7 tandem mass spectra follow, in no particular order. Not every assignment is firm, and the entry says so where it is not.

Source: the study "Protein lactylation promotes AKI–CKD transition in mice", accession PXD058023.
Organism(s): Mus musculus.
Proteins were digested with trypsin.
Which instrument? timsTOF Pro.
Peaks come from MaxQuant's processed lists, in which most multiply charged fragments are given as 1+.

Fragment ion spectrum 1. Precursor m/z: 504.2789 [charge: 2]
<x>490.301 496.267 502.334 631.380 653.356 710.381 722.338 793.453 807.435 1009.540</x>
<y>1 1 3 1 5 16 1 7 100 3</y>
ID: SLPGYK[hydroxyisobutyryl]TR
Certainty: 90%
What each peak is: 490.301 -> y3, 653.356 -> y4, 710.381 -> y5, 807.435 -> y6

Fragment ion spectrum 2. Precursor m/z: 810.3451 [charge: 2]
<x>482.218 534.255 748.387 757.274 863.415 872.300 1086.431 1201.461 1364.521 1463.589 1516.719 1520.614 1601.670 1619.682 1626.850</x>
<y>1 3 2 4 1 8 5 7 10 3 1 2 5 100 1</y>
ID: VGVYDK[hydroxyisobutyryl]DC[Carbamidomethyl]DC[Carbamidomethyl]FR
Certainty: 90%
What each peak is: 482.218 -> y3, 757.274 -> y5, 872.300 -> y6, 1086.431 -> y7, 1201.461 -> y8, 1364.521 -> y9, 1463.589 -> y10, 1520.614 -> y11, 534.255 -> b5, 748.387 -> b6, 863.415 -> b7, 1619.682 -> prec

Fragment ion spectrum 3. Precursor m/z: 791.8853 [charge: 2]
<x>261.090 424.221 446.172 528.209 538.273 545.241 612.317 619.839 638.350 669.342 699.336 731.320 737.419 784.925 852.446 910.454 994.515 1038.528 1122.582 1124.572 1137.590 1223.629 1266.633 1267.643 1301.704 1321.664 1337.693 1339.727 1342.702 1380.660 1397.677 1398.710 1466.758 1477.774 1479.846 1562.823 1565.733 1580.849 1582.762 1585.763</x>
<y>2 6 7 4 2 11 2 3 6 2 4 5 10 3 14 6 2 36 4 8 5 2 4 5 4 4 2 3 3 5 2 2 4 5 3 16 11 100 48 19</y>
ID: GQMEVWDVK[hydroxyisobutyryl]NYK
Certainty: 90%
What each peak is: 424.221 -> y3, 638.350 -> y4, 737.419 -> y5, 852.446 -> y6, 1038.528 -> y7, 1137.590 -> y8, 1266.633 -> y9, 1397.677 -> y10, 699.336 -> y10 2+, 446.172 -> b4, 545.241 -> b5, 731.320 -> b6, 1380.660 -> y10-NH3, 528.209 -> b5-NH3, 1582.762 -> prec, 1267.643 -> y9 isotope

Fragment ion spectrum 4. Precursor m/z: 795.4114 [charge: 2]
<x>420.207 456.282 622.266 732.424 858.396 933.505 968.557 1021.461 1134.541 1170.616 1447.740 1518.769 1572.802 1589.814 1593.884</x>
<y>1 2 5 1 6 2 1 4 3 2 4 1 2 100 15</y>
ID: AALK[Lactyl]LYHVSDSEGK
Certainty: 70%
Runners-up: another sequence or form (prob. 30%)
What each peak is: 420.207 -> y4, 622.266 -> y6, 858.396 -> y8, 1021.461 -> y9, 1134.541 -> y10, 1447.740 -> y12, 1518.769 -> y13, 456.282 -> b4, 732.424 -> b6, 968.557 -> b8, 1170.616 -> b10, 1589.814 -> prec

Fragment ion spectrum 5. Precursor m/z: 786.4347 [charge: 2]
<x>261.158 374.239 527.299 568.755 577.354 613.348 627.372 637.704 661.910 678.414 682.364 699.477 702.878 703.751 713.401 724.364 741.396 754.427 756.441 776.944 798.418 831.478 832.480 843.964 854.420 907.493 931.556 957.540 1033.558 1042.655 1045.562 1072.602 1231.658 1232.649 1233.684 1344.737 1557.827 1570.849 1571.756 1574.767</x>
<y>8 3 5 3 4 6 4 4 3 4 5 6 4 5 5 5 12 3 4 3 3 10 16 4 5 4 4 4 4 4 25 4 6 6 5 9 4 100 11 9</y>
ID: no confident match

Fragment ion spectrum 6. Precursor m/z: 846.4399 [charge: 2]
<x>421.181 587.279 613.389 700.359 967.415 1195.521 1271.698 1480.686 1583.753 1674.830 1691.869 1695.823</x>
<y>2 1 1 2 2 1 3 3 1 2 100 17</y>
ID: PGHEPLK[hydroxyisobutyryl]FLPDEAR
Certainty: 40%
Runners-up: another sequence or form (prob. 60%)
What each peak is: 587.279 -> y5, 700.359 -> y6, 1271.698 -> y10, 421.181 -> b4, 1691.869 -> prec

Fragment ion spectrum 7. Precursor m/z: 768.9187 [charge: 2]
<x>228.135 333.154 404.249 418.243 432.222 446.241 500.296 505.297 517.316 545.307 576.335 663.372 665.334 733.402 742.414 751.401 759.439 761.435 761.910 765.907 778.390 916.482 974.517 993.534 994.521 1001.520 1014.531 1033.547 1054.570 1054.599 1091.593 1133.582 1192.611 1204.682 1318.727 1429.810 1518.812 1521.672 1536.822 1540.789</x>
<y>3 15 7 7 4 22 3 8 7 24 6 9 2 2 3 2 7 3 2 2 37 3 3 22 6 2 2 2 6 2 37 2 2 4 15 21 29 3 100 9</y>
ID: AFNLVK[hydroxyisobutyryl]DSATGLSK
Certainty: 90%
What each peak is: 404.249 -> y4, 505.297 -> y5, 576.335 -> y6, 663.372 -> y7, 778.390 -> y8, 1091.593 -> y10, 1204.682 -> y11, 1318.727 -> y12, 733.402 -> y13 2+, 333.154 -> b3, 446.241 -> b4, 545.307 -> b5, 759.439 -> b6, 1133.582 -> b10, 974.517 -> y9-H2O, 742.414 -> b6-NH3, 1014.531 -> b9-H2O, 418.243 -> a4, 517.316 -> a5, 1536.822 -> prec, 228.135 -> internal NL